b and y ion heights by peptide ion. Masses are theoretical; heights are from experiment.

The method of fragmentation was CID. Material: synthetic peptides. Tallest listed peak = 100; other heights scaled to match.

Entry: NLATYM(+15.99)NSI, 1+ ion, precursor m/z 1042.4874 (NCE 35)
400.219 2 b4
480.212 45 y4
563.282 9 b5
643.276 46 y5
710.318 31 b6
744.323 63 y6
815.360 60 y7
824.361 30 b7
911.393 100 b8
928.444 19 y8

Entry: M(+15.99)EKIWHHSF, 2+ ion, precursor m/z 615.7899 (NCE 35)
253.118 6 y2
259.636 2 b4 2+
277.085 8 b2
390.177 44 y3
405.180 8 b3
413.703 7 y6 2+
421.205 1 b6 2+
477.751 17 y7 2+
489.734 82 b7 2+
518.264 32 b4
527.236 21 y4
533.250 100 b8 2+
542.272 31 y8 2+
704.344 14 b5
713.315 23 y5
826.399 23 y6
841.403 67 b6
954.494 8 y7
978.461 7 b7

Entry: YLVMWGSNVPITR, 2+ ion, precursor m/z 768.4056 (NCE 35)
276.167 2 y2
277.155 8 b2
376.223 11 b3
389.251 1 y3
486.303 100 y4
507.264 6 b4
515.277 4 y9 2+
580.798 5 y10 2+
585.372 14 y5
630.332 7 y11 2+
686.874 1 y12 2+
693.343 21 b5
699.415 7 y6
750.364 12 b6
786.447 14 y7
837.396 2 b7
843.468 65 y8
951.439 5 b8
1029.548 43 y9
1050.508 53 b9
1160.588 25 y10
1259.656 7 y11
1260.645 6 b11
1361.692 3 b12

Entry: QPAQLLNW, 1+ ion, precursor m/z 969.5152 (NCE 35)
297.156 29 b3
425.214 6 b4
432.224 6 y3
538.298 24 b5
545.308 18 y4
651.382 82 b6
673.367 35 y5
744.404 18 y6
765.425 100 b7
841.457 18 y7

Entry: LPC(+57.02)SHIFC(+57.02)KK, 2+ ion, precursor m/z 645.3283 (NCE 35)
275.208 4 y2
354.679 1 b6 2+
371.175 7 b3
416.729 1 y6 2+
428.213 1 b7 2+
435.238 6 y3
458.207 4 b4
460.245 6 y7 2+
508.228 1 b8 2+
540.260 27 y8 2+
572.276 20 b9 2+
582.307 21 y4
588.786 100 y9 2+
595.266 14 b5
695.391 10 y5
708.350 14 b6
832.450 8 y6
855.418 11 b7
919.482 15 y7
1015.449 10 b8
1079.512 11 y8
1143.544 14 b9

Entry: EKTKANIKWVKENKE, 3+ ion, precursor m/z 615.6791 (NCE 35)
258.145 14 b2
276.155 10 y2
359.193 3 b3
373.706 10 y6 2+
390.198 17 y3
393.229 3 b7 2+
457.277 17 b8 2+
466.745 59 y7 2+
487.287 10 b4
519.241 21 y4
530.793 48 y8 2+
550.317 21 b9 2+
558.325 10 b5
587.335 14 y9 2+
599.851 21 b10 2+
644.356 10 y10 2+
647.336 34 y5
663.898 7 b11 2+
672.367 7 b6
679.875 41 y11 2+
728.420 24 b12 2+
743.922 38 y12 2+
746.404 38 y6
785.452 62 b7
794.446 100 y13 2+
849.489 28 b14 2+
913.547 17 b8
932.484 62 y7

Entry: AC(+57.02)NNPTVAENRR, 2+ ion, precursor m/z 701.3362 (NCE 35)
232.075 29 b2
331.220 7 y2
346.118 9 b3
372.709 16 y6 2+
423.233 2 y7 2+
445.263 96 y3
460.161 33 b4
471.759 100 y8 2+
528.781 60 y9 2+
557.214 60 b5
574.306 16 y4
585.802 91 y10 2+
614.280 4 b11 2+
645.343 36 y5
658.261 29 b6
665.818 29 y11 2+
744.411 13 y6
757.330 24 b7
828.367 31 b8
845.459 9 y7
942.512 38 y8
957.409 20 b9
1071.452 2 b10
1170.597 2 y10
1227.553 58 b11

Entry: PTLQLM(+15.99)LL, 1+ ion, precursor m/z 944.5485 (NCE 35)
392.221 4 y3
440.250 18 b4
505.305 6 y4
553.334 24 b5
633.364 9 y5
700.370 36 b6
746.448 23 y6
813.454 100 b7
847.496 7 y7

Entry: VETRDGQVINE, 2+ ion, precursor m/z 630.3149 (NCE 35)
229.118 3 b2
262.103 32 y2
375.187 15 y3
443.225 7 b8 2+
474.256 9 y4
486.267 14 b4
499.767 7 b9 2+
516.259 4 y9 2+
556.788 35 b10 2+
580.781 1 y10 2+
601.294 4 b5
602.314 3 y5
658.315 3 b6
659.336 3 y6
774.363 4 y7
786.374 19 b7
885.442 51 b8
930.464 2 y8
998.527 100 b9
1031.512 9 y9
1112.569 3 b10

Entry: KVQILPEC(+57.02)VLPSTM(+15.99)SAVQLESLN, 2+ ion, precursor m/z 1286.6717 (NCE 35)
469.313 2 b4
582.397 15 b5
703.362 3 y6
808.493 4 b7
968.523 2 b8
999.524 2 b18 2+
1056.066 2 b19 2+
1067.592 19 b9
1107.535 3 y10
1120.587 7 b20 2+
1164.103 5 b21 2+
1180.676 100 b10
1208.583 2 y11
1220.645 15 b22 2+
1364.761 2 b12
1392.667 65 y13
1465.808 3 b13
1505.752 11 y14
1612.844 3 b14
1699.876 1 b15
1764.851 1 y16
1770.913 2 b16
1869.981 7 b17
1990.946 12 y18
1998.040 2 b18

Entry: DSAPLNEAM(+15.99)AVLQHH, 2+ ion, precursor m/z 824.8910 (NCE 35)
293.136 2 y2
421.194 4 y3
484.240 2 b5
534.278 25 y4
583.275 5 y10 2+
598.283 2 b6
633.347 7 y5
639.817 2 y11 2+
688.343 100 y12 2+
704.384 11 y6
723.862 17 y13 2+
727.326 5 b7
747.356 3 b14 2+
767.378 26 y14 2+
798.363 6 b8
851.419 9 y7
922.456 16 y8
945.398 2 b9
1016.435 3 b10
1051.499 11 y9
1115.504 8 b11
1165.542 10 y10
1228.588 3 b12
1278.626 2 y11
1356.646 1 b13
1375.679 4 y12
1493.705 4 b14

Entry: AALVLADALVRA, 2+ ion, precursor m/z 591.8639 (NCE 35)
246.156 5 y2
256.166 3 b3
345.224 5 y3
355.234 4 b4
458.309 3 y4
468.318 6 b5
520.827 1 y10 2+
529.346 2 y5
539.355 6 b6
547.340 100 b11 2+
644.373 6 y6
654.382 2 b7
715.410 7 y7
725.419 3 b8
828.494 7 y8
838.503 7 b9
927.562 2 y9
937.572 8 b10